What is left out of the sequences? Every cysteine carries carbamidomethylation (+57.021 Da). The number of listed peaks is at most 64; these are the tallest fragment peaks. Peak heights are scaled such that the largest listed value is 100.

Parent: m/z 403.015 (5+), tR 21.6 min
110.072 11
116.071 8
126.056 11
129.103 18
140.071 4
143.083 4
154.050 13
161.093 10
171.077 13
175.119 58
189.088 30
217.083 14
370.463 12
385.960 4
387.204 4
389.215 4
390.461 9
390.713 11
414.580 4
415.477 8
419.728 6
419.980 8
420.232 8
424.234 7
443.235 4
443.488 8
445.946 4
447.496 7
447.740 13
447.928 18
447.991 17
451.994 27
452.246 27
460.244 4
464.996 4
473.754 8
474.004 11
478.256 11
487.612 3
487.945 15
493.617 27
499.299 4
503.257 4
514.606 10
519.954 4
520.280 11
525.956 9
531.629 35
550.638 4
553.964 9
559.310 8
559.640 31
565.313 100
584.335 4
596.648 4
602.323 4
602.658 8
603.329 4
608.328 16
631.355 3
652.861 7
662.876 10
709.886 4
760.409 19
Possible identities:
1. TSETNHTSRPRLKNVDR (almost certain, 99%)
PTMs: none | Chemical formula: C81H139N31O29 | Calculated monoisotopic mass: 2010.0355 Da | Explained intensity: 45% | Backbone bonds with an ion: 10 of 16 | Protein's organism: Homo sapiens
Peaks accounted for: 565.31 -> y14+++ | 175.12 -> y1 | 531.63 -> y13+++ | 189.09 -> b2 | 493.62 -> y12+++ | 447.93 -> y11+++ | 608.33 -> y15+++ | 217.08 -> internal-SE | 171.08 -> b2-H2O | 110.07 -> Imm-H | 662.88 -> y11-NH3++ | 161.09 -> a2 | 503.26 -> y4 | 499.30 -> y8++ | 389.22 -> y3 | 631.36 -> y5

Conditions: Source organism: Homo sapiens. Protease for the digest: trypsin. Fragmentation type: HCD.